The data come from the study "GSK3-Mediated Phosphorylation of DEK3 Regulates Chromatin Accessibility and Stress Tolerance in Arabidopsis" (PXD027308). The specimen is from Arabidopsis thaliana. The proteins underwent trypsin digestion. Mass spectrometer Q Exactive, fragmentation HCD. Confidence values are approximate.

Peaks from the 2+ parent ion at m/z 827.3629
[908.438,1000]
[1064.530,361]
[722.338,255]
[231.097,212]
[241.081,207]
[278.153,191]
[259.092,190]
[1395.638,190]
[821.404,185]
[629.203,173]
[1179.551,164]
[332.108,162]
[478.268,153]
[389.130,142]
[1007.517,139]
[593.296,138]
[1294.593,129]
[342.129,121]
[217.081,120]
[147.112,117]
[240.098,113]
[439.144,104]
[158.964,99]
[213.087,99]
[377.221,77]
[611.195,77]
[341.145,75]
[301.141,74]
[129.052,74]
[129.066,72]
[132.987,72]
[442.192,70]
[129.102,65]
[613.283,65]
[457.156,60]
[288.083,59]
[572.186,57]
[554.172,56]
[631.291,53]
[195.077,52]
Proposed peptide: EQ[Deamidated]TDDGVSVEDTVMK (95%)
PTMs: deamidation on Q2 | Molecular formula: C66H108N16O31S | Theoretical neutral mass: 1652.7087 Da | Error: +1.5 ppm | Intensity explained: 76% | Backbone bonds with an ion: 11 of 14 | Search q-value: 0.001 | Residues the ladder does not order: E1-Q2, T3-D4, G6-V7
Interpreted peaks:
129.102 y1-H2O
147.112 y1
217.081 internal TD
231.097 a2
241.081 b2-H2O
259.092 b2
278.153 y2
288.083 internal DDG
332.108 internal TDD
342.129 b3-H2O
377.221 y3
389.130 internal TDDG
457.156 b4-H2O
478.268 y4
572.186 b5-H2O
593.296 y5
629.203 b6-H2O
722.338 y6
821.404 y7
908.438 y8
1064.530 y10
1179.551 y11
1395.638 y13